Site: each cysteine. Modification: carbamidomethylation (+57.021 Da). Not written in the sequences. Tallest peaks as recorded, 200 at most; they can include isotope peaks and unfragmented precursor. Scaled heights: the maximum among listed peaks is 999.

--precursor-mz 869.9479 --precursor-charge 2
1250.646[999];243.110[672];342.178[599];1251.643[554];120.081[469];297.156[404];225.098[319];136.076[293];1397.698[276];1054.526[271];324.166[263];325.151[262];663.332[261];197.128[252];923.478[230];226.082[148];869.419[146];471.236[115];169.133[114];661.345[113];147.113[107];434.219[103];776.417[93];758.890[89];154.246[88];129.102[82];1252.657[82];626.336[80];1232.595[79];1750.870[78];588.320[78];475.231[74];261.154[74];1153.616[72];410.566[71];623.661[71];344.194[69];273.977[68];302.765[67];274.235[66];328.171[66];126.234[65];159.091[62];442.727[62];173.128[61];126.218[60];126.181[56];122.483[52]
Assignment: QNVFPVMFLTQGETK
Probability: 0.99
Modifications: none | Elemental formula: C79H123N19O23S | Mass error: +3.0 ppm | Explained intensity: 68% | Backbone bonds with an ion: 8 of 14 | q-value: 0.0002
Peak assignments: 147.113 -> y1 +K | 663.332 -> y6 | 776.417 -> y7 +L | 923.478 -> y8 +F | 1054.526 -> y9 +M | 1250.646 -> y11 +PV | 243.110 -> b2 +QN | 342.178 -> b3 +V | 129.102 -> y1-18 | 225.098 -> b2-18 | 226.082 -> b2-17 | 324.166 -> b3-18 | 325.151 -> b3-17 | 471.236 -> b4-18 | 169.133 -> int PV-28 | 197.128 -> int PV | 328.171 -> int PVM | 588.320 -> int PVMFL | 120.081 -> immonium F | 1251.643 -> y11+i | 1252.657 -> y11+2i

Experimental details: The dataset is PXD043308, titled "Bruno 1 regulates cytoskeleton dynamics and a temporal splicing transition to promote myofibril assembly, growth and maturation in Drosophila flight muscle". The biological source of the sample is Drosophila melanogaster. Experimental condition: material: flight muscle. Proteins were proteolysed with trypsin. The peptide ions were fragmented by HCD; the mass spectrometer was Q Exactive HF.